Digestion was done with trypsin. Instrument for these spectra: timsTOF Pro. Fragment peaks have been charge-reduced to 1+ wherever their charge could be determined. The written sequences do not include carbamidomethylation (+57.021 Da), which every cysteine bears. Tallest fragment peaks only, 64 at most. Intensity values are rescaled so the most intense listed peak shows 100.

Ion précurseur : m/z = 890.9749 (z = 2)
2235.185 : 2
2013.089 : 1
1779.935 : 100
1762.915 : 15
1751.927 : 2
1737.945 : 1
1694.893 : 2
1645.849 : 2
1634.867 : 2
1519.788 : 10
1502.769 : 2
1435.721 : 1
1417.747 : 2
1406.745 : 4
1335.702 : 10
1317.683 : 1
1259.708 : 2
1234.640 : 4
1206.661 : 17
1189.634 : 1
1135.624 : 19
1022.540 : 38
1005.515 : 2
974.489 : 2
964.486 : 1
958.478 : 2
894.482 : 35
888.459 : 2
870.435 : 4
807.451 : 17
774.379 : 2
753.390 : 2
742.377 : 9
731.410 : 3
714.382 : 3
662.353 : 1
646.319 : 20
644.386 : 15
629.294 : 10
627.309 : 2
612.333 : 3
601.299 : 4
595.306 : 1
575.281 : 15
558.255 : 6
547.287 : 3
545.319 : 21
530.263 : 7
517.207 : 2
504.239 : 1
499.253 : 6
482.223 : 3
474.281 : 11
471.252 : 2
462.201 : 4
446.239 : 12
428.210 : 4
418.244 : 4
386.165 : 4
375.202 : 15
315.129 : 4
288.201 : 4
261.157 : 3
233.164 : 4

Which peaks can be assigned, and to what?
288.20 is y2 | 474.28 is y3 | 545.32 is y4 | 644.39 is y5 | 807.45 is y6 | 894.48 is y7 | 1022.54 is y8 | 1135.62 is y9 | 1206.66 is y10 | 1335.70 is y11 | 1406.75 is y12 | 261.16 is b2 | 375.20 is b3 | 446.24 is b4 | 575.28 is b5 | 646.32 is b6 | 974.49 is b9 | 1005.52 is y8-NH3 | 1189.63 is y10-NH3 | 1317.68 is y11-H2O | 1502.77 is y13-H2O | 558.26 is b5-NH3 | 629.29 is b6-NH3 | 742.38 is b7-NH3 | 870.44 is b8-NH3 | 233.16 is a2 | 418.24 is a4 | 547.29 is a5 | 315.13 is int NAE | 386.17 is int NAEA | 428.21 is int LNAE

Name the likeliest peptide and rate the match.
FLNAEALQSYVAWLR
How sure: 99%
Other candidates: none found

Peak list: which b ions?
b2, b3, b4, b5, b6 and b9.

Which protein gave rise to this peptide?
Myb-binding protein 1A (Mybbp1a, Q7TPV4), residues 395 to 409.

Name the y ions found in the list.
y2, y3, y4, y5, y6, y7, y8, y9, y10, y11 and y12.